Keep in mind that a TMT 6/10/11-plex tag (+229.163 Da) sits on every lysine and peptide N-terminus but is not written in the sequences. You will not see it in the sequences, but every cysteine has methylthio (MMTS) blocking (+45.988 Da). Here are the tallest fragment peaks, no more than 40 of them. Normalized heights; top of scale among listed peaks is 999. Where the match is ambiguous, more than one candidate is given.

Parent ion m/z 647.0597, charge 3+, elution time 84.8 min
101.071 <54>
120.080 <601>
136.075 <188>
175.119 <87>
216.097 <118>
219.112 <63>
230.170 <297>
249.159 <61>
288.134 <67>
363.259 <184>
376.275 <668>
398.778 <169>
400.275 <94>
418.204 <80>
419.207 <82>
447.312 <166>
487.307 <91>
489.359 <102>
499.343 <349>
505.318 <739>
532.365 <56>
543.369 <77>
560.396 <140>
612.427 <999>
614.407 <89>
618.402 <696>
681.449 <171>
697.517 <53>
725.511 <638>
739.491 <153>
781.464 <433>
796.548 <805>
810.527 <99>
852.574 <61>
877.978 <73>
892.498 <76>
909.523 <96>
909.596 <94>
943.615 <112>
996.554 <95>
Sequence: GLVLIAFSQYLQ[Deamidated]K
Conf.: 99%
Mods: deamidation on Q12; Calculated monoisotopic mass: 1938.1596 Da; Precursor error: -1.2 ppm; Matched intensity: 78%; Bond coverage: 11 of 12; Protein match: Albumin (Alb, P07724); Species: Mus musculus; Order not shown by the fragments: G1-L2
Fragment ions: 612.427 is b4 | 796.548 is b6 | 505.318 is y2 | 618.402 is y3 | 376.275 is y1 | 725.511 is b5 | 120.080 is imm. F | 781.464 is y4 | 499.343 is b3 | 230.170 is cleaved tag | 136.075 is imm. Y | 216.097 is int. SQ | 943.615 is b7 | 909.523 is y5 | 996.554 is y6 | 400.275 is b2 | 487.307 is y2-H2O | 892.498 is y5-NH3 | 219.112 is int. AF | 101.071 is imm. Q | 697.517 is a5

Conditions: Species sampled: Mus musculus. Sample details: strain: C57BL/6J; material: quadriceps muscle; extract: TiO2 phosphopeptide enrichment (acetyl-lysine flow-through); sex: female; mixed groups: young, aged, aged + Corylin, pooled reference. Protein digestion was performed with trypsin. Acquired on Orbitrap Fusion Lumos.